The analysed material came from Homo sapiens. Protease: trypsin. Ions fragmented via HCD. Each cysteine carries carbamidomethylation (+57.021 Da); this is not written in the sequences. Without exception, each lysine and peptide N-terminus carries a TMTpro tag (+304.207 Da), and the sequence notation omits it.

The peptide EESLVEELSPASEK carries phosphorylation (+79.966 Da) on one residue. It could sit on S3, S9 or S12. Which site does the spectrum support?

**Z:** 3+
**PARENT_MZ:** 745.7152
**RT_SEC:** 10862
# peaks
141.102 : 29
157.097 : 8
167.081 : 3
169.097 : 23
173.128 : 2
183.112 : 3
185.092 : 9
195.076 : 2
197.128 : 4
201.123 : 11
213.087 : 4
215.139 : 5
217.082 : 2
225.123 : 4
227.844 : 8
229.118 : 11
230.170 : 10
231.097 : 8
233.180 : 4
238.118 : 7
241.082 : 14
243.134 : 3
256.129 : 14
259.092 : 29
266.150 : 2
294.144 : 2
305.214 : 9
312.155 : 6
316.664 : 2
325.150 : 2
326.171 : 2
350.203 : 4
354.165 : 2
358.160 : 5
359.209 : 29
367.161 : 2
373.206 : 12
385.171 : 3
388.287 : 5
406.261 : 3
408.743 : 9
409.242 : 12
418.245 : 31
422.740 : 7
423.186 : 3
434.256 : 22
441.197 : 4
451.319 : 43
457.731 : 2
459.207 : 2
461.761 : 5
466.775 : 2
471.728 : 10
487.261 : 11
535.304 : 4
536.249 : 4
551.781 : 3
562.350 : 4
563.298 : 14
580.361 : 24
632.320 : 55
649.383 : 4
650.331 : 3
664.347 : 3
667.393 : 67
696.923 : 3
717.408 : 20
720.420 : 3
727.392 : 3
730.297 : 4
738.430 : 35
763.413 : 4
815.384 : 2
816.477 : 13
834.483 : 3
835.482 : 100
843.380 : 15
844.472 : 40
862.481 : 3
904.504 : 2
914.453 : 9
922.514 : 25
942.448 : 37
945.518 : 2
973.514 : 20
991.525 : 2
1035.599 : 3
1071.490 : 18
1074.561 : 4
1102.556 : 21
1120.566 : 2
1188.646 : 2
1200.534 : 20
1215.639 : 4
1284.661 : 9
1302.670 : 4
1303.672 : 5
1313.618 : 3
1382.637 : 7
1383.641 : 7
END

With the modification at S3, the peptide reads EES[Phospho]LVEELSPASEK. The modification must be on S3, not on S9, to fit y6 at 922.514, b5 at 942.448 and b7 at 1200.534. Looking at y3 at 667.393, y5 at 835.482 and b5 at 942.448, the match is with S3, not with S12.

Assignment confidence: 0.99
Fragment annotation: 141.102 [int. PA-CO], 157.097 [int. SP-CO], 167.081 [int. SP-H2O], 169.097 [int. PA], 173.128 [int. LS-CO], 183.112 [int. LS-H2O], 185.092 [int. SP], 201.123 [int. LS], 215.139 [int. EL-CO], 217.082 [int. SE], 225.123 [int. EL-H2O], 229.118 [int. VE], 231.097 [int. EE-CO], 238.118 [int. SPA-H2O], 241.082 [int. EE-H2O], 243.134 [int. EL], 256.129 [int. SPA], 259.092 [int. EE], 305.214 [intact tag], 358.160 [int. VEE], 385.171 [int. PASE], 406.261 [a1], 409.242 [y5-H2O^2], 418.245 [y5^2], 434.256 [b1], 451.319 [y1], 459.207 [int. EELS], 461.761 [y6^2], 535.304 [a2], 562.350 [y2-H2O], 563.298 [b2], 580.361 [y2], 632.320 [b3-H3PO4], 649.383 [y3-H2O], 667.393 [y3], 720.420 [y4-H2O], 730.297 [b3], 738.430 [y4], 815.384 [a4], 835.482 [y5], 843.380 [b4], 844.472 [b5-H3PO4], 904.504 [y6-H2O], 914.453 [a5], 922.514 [y6], 942.448 [b5], 973.514 [b6-H3PO4], 1035.599 [y7], 1071.490 [b6], 1102.556 [b7-H3PO4], 1200.534 [b7], 1215.639 [b8-H3PO4], 1302.670 [b9-H3PO4], 1303.672 [b9-H3PO4 iso1], 1313.618 [b8], 1382.637 [b9-H2O], 1383.641 [b9-H2O iso1]